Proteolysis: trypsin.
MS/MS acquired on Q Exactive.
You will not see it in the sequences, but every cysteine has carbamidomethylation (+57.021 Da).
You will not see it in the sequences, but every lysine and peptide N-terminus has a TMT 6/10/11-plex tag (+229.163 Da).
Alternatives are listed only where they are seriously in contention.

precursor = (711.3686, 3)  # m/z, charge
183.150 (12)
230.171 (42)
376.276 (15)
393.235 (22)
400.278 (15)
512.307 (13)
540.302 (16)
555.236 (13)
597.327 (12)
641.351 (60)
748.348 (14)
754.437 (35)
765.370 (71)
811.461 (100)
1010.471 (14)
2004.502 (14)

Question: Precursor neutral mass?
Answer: 2131.084 Da, which is the difference m/z − 1.00728 multiplied by 3.

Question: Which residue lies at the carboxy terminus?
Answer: Residue: arginine (R).

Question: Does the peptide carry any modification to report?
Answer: No, none to report.

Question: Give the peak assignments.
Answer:
555.236 y4
765.370 y6 +PL
1010.471 y9 +GST
393.235 b1 +Y
540.302 b2 +F
641.351 b3 +T
754.437 b4 +L
811.461 b5 +G
748.348 y6-17
512.307 a2
230.171 cleaved tag

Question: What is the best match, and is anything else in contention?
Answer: YFTLGLPTGSTPLGCYR
Assignment confidence: 99%

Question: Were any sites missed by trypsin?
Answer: Missed cleavages: none.